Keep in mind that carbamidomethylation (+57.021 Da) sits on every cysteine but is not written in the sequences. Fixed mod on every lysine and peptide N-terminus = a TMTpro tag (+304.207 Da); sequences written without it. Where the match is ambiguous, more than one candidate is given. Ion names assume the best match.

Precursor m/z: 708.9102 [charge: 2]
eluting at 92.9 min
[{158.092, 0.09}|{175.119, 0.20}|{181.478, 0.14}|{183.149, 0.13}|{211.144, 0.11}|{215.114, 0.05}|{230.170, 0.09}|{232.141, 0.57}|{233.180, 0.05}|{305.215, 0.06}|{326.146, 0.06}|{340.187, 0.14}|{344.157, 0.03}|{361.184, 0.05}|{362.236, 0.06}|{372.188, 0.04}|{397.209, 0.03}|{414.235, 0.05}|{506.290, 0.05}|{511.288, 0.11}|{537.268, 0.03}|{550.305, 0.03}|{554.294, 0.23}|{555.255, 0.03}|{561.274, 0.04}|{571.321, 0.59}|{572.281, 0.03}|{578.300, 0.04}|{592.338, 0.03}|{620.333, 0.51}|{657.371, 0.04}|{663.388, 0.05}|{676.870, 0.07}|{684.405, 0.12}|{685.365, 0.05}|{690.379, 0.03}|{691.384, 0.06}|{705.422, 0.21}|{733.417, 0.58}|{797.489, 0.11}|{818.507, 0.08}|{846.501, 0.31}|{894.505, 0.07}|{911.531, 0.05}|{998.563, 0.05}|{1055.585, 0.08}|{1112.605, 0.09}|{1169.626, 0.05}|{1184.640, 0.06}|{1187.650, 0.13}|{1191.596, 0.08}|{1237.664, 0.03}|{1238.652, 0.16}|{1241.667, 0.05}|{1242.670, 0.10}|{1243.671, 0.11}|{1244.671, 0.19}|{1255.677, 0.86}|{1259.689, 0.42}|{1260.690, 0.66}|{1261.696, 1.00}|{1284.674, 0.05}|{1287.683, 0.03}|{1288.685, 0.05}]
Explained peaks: 158.092 is y1-NH3, 175.119 is y1, 215.114 is y2-NH3, 232.141 is y2, 305.215 is intact tag, 340.187 is internal-PLE, 344.157 is y3-NH3, 361.184 is y3, 362.236 is b1, 372.188 is internal-GSNL, 397.209 is internal-PLEG, 506.290 is b3, 554.294 is y5-NH3, 571.321 is y5, 592.338 is a4, 620.333 is b4, 684.405 is y6, 705.422 is a5, 733.417 is b5, 797.489 is y7, 818.507 is a6, 846.501 is b6, 894.505 is y8-NH3, 911.531 is y8, 998.563 is y9, 1055.585 is y10
Leading candidate: GGSNLIPLEGR (0.99)
Molecular formula: C55[13C]7H106N16[15N]2O19 | Theoretical neutral mass: 1415.8057 Da | Error: +0.1 ppm | Bond coverage: 9 of 10 | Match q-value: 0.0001 | Order not shown by the fragments: P7-L8

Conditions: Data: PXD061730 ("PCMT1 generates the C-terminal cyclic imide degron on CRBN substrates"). Species in the dataset: Homo sapiens and Mus musculus. Proteolysis: trypsin. The instrument was Orbitrap Eclipse, and the fragmentation method was HCD.